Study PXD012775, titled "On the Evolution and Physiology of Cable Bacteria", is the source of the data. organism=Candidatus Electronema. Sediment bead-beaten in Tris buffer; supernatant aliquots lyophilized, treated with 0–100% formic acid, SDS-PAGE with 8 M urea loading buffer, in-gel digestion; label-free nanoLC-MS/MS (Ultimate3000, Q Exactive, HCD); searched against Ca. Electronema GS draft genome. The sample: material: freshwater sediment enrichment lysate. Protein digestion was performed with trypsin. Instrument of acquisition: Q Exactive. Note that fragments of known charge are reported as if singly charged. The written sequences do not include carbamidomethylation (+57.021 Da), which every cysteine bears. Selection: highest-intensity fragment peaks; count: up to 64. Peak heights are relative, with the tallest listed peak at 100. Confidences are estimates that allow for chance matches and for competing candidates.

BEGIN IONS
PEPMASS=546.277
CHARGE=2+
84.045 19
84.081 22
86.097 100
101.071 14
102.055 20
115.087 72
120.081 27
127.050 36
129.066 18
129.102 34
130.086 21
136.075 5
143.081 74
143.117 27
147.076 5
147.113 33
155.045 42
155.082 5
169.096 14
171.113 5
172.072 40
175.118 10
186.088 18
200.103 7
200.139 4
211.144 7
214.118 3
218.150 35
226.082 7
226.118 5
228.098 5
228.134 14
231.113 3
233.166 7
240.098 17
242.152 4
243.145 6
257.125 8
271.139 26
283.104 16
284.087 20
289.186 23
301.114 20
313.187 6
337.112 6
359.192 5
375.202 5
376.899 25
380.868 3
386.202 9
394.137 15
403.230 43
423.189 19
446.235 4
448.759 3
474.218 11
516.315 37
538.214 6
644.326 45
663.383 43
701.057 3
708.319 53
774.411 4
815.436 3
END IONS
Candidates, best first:
  AAAGIGLDM(ox)EK [strong]
PTMs: oxidation on M9
Formula: C45H78N12O17S
Theoretical neutral mass: 1090.5329 Da
Intensity explained: 48%
Cleavages seen: 7 of 10
Peak assignments: 86.097 (immonium L/I) | 143.081 (b2) | 115.087 (a2) | 708.319 (y6) | 644.326 (y6-CH4SO) | 129.102 (y1-H2O) | 147.113 (y1) | 271.139 (b4) | 84.081 (immonium K-NH3) | 130.086 (y1-NH3) | 102.055 (immonium E) | 84.045 (immonium E-H2O) | 423.189 (y3) | 228.134 (internal GIG) | 474.218 (y4-CH4SO) | 200.103 (internal AAG) | 243.145 (a4) | 538.214 (y4) | 313.187 (internal AAGI) | 359.192 (y3-CH4SO) | 242.152 (internal AGI) | 214.118 (b3)